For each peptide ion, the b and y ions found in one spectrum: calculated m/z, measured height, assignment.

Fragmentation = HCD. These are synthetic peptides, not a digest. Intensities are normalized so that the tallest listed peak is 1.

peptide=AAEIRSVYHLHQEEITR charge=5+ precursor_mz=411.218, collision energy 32
143.081; 0.203 b2
175.119; 0.628 y1
276.167; 1.000 y2
385.208; 0.110 b4
388.201; 0.111 y6²⁺
388.204; 0.111 y9³⁺
389.251; 0.790 y3
456.730; 0.371 y7²⁺
513.272; 0.182 y8²⁺
514.270; 0.120 b9²⁺
518.293; 0.681 y4
556.625; 0.037 y13³⁺
581.802; 0.208 y9²⁺
594.320; 0.270 y14³⁺
637.334; 0.219 y15³⁺
639.341; 0.043 b11²⁺
647.336; 0.432 y5
663.333; 0.033 y10²⁺
775.394; 0.345 y6
890.473; 0.042 b8
912.453; 0.363 y7
1025.537; 0.046 y8

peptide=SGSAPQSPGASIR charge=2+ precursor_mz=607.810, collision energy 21
145.061; 0.007 b2
175.119; 0.015 y1
232.093; 0.053 b3
288.203; 0.009 y2
303.130; 0.180 b4
375.235; 0.028 y3
400.183; 0.017 b5
408.222; 0.001 y8²⁺
446.272; 0.003 y4
456.749; 1.000 y9²⁺
492.267; 0.141 y10²⁺
503.294; 0.009 y5
528.241; 0.046 b6
535.783; 0.037 y11²⁺
564.294; 0.009 y12²⁺
600.346; 0.214 y6
615.273; 0.091 b7
687.378; 0.102 y7
712.326; 0.002 b8
769.348; 0.003 b9
815.437; 0.028 y8
840.385; 0.015 b10
912.490; 0.424 y9
927.417; 0.004 b11
983.527; 0.007 y10
1040.501; 0.006 b12
1070.559; 0.003 y11

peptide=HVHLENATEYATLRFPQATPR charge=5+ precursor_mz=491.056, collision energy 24
237.135; 0.046 b2
272.172; 0.102 y2
308.664; 0.088 b5²⁺
365.685; 0.177 b6²⁺
373.219; 0.054 y3
401.204; 0.239 b7²⁺
444.257; 0.138 y4
451.728; 0.240 b8²⁺
486.772; 0.113 y8²⁺
487.278; 0.113 b4
516.249; 0.429 b9²⁺
543.314; 0.226 y9²⁺
572.315; 0.106 y5
593.838; 1.000 y10²⁺
597.781; 0.133 b10²⁺
629.357; 0.610 y11²⁺
710.888; 0.134 y12²⁺
801.400; 0.068 b7
1031.490; 0.076 b9

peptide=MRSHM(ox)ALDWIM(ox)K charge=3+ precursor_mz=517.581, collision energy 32
147.113; 0.346 y1
256.624; 0.438 b4²⁺
288.149; 0.035 b2
294.148; 0.463 y2
330.141; 1.000 b5²⁺
365.660; 0.784 b6²⁺
375.181; 0.029 b3
407.232; 0.122 y3
411.215; 0.017 y6²⁺
422.202; 0.124 b7²⁺
479.715; 0.652 b8²⁺
512.240; 0.919 b4
520.251; 0.026 y8²⁺
572.755; 0.303 b9²⁺
593.312; 0.175 y4
629.297; 0.092 b10²⁺
659.275; 0.046 b5
702.815; 0.014 b11²⁺
708.339; 0.279 y5
710.347; 0.035 y11²⁺
730.312; 0.067 b6
821.423; 0.141 y6
843.396; 0.031 b7
892.460; 0.171 y7
958.423; 0.214 b8
1144.503; 0.071 b9

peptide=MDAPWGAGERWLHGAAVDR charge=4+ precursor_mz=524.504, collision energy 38
175.119; 0.436 y1
247.075; 0.334 b2
318.112; 0.064 b3
363.188; 0.126 y7²⁺
460.251; 0.066 y4
498.924; 0.071 y14³⁺
531.289; 0.057 y5
560.950; 0.064 y15³⁺
588.310; 0.284 y6
590.820; 0.058 y10²⁺
593.301; 0.107 y16³⁺
683.852; 0.108 y12²⁺
719.371; 0.173 y13²⁺
725.369; 0.107 y7
747.882; 1.000 y14²⁺
838.453; 0.061 y8
840.921; 0.704 y15²⁺
889.448; 0.133 y16²⁺
1024.532; 0.041 y9

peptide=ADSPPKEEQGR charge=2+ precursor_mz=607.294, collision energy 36
187.071; 0.087 b2
274.103; 0.069 b3
360.199; 0.079 y3
373.693; 0.079 y6²⁺
422.220; 0.343 y7²⁺
470.746; 1.000 y8²⁺
489.242; 0.094 y4
514.262; 0.184 y9²⁺
618.284; 0.198 y5
746.379; 0.191 y6
843.432; 0.951 y7
940.485; 0.165 y8